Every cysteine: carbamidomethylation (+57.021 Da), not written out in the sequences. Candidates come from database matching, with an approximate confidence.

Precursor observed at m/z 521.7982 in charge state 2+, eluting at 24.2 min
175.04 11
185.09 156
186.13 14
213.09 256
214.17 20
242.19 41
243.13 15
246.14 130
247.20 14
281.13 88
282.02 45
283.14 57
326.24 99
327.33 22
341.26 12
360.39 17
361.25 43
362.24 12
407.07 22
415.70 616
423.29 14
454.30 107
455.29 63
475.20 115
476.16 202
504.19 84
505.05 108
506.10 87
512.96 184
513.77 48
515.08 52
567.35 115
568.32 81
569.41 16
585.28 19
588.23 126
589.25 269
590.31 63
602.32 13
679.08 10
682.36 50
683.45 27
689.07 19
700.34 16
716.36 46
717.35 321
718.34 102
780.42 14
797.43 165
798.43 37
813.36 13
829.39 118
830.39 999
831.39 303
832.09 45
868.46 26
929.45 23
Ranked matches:
#1 VILEIDNAR [0.90]
Mods: none
Monoisotopic mass: 1041.5819 Da
Mass error: -0.0 ppm
Neutral mass: 1041.582 Da
Order taken from the database: V1-I2, D6-N7
Interpreted peaks: 185.09 = a_2+; 213.09 = b_2+; 246.14 = y_2+; 326.24 = b_3+; 415.70 = y_7++; 455.29 = b_4+; 475.20 = y_4+; 512.96 = prec-H2O++; 588.23 = y_5+; 717.35 = y_6+; 718.34 = y_6+ 13C; 797.43 = b_7+; 798.43 = b_7+ 13C; 830.39 = y_7+; 831.39 = y_7+ 13C; 868.46 = b_8+

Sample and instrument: The sample derives from Xenopus laevis. Recorded for this sample: material: oocytes; extract: glutathione pull-down, in-gel tryptic digest. Protease for the digest: trypsin. The spectra were recorded on LTQ Orbitrap Velos. Expect fragment mass errors of up to 0.5 m/z.